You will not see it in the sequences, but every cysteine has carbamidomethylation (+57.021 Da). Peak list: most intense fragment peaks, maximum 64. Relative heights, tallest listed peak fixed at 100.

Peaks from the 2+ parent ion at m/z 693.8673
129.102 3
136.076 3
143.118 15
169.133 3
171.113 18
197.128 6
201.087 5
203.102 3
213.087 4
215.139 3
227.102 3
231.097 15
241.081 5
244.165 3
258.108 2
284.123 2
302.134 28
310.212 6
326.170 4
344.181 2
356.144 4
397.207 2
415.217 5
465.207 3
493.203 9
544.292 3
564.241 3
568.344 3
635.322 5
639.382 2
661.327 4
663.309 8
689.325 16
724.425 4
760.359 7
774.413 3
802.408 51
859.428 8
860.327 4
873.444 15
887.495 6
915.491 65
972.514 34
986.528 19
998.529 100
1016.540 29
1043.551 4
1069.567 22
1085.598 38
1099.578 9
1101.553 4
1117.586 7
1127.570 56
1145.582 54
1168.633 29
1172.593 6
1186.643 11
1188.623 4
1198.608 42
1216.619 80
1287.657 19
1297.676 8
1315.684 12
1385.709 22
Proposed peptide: ITEAVM[+15.9949]Q[-17.0265]KPKDK
Match probability: 30%
Explained peaks:
129.102  y1-H2O
197.128  b2-H2O
215.139  b2
326.170  b3-H2O
344.181  b3
397.207  b4-H2O
415.217  b4
873.444  y7
972.514  y8
1043.551  y9
1172.593  y10

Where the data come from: Derived from Mus musculus. The study identifies proteins interacting with the coinhibitory receptor PD-1 in primary mouse CD4+ effector T cells by affinity purification of endogenously Twin-Strep-tagged PD-1 followed by mass spectrometry. Cells from PD-1-OST knock-in mice and from wild-type control mice were left unstimulated or treated with pervanadate for 2, 5 or 15 min, in three independent biological replicates. Conditions of this sample: material: CD4+ effector T cells; extract: Strep-Tactin affinity purification of PD-1 complexes. Proteins were cut into peptides with trypsin. Mass spectrometer used: Orbitrap Fusion Lumos. Processing: isotope clusters collapsed and converted to charge 1; other peaks left as measured.